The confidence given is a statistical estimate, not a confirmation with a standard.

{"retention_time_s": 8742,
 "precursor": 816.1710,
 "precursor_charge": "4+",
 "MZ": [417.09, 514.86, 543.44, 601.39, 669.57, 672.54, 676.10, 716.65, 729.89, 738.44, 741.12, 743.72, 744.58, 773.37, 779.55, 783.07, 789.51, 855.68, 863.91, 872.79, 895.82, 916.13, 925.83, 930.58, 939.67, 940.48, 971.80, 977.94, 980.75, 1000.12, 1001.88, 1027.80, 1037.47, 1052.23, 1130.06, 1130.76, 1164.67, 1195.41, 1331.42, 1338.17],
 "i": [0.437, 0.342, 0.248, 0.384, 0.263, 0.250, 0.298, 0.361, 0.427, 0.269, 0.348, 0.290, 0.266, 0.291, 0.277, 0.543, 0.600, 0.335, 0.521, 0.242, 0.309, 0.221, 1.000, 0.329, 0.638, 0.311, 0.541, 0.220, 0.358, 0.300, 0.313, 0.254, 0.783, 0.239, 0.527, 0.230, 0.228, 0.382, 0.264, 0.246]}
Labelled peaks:
601.39 → y5
672.54 → y6 +A
872.79 → y8 +EA
895.82 → y16 2+
783.07 → y21 3+
939.67 → y25 3+
729.89 → b19 3+
1130.06 → b20 2+ +A
1195.41 → b21 2+ +M
863.91 → b23 3+ +EA
1164.67 → y21-H2O 2+
1027.80 → b18-H2O 2+
Shortlist:
  ALFLDVQKPSQDEWGKTQDAMEAALLVEK via the M+1 peak [very low]
  ALFLDVQ[Deamidated]KPSQDEWGKTQDAMEAALLVEK [very low]
  ALFLDVQKPSQDEWGKTQ[Deamidated]DAMEAALLVEK [very low]
  ALFLDVQKPSQ[Deamidated]DEWGKTQDAMEAALLVEK [very low]

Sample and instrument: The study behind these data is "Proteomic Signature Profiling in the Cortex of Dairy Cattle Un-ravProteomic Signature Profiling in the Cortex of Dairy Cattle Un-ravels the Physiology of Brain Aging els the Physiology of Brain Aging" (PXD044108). The sample was sourced from Bos taurus. Conditions of this sample: material: brain cortex; health: healthy; treatment: adult (7-12 years). Cleaved with trypsin. Tandem mass spectra were obtained on LTQ Orbitrap by means of CID fragmentation. Fragment masses are of low resolution, good to about 0.5 m/z.